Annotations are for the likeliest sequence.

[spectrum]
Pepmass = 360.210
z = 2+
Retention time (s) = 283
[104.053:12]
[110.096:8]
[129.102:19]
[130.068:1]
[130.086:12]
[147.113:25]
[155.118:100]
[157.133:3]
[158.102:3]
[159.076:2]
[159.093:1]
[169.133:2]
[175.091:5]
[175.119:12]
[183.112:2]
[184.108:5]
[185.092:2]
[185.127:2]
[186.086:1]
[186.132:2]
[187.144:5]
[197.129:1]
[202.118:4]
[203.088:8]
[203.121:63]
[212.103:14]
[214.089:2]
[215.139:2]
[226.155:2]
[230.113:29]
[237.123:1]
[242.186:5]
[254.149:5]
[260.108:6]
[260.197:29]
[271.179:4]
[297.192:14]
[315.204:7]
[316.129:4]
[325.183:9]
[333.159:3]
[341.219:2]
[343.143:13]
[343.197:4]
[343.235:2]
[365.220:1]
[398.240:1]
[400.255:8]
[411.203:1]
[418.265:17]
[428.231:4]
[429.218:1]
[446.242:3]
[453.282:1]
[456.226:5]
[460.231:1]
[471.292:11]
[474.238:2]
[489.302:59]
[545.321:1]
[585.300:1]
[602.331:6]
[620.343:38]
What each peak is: 203.121 (a2), 489.302 (y5), 620.343 (y6), 230.113 (int. AGT), 260.197 (y2), 147.113 (y1), 129.102 (y1-H2O), 418.265 (y4), 212.103 (int. AGT-H2O), 104.053 (immonium M), 130.086 (y1-NH3), 471.292 (y5-H2O), 400.255 (y4-H2O), 260.108 (int. MAG), 602.331 (y6-H2O), 242.186 (y2-H2O), 187.144 (int. TL-CO), 343.197 (int. AGTL), 159.076 (int. GT), 343.235 (y3-H2O), 215.139 (int. TL), 197.129 (int. TL-H2O)
Match: VMAGTLK
ID confidence: 98%
Close rivals: none
Modifications: none
Explained intensity: 60%
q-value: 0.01
Stretches of unproven order: G4-T5

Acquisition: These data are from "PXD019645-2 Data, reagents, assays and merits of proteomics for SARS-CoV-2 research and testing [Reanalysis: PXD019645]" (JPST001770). The peptides come from proteins digested with trypsin. Acquired on Orbitrap Fusion Lumos.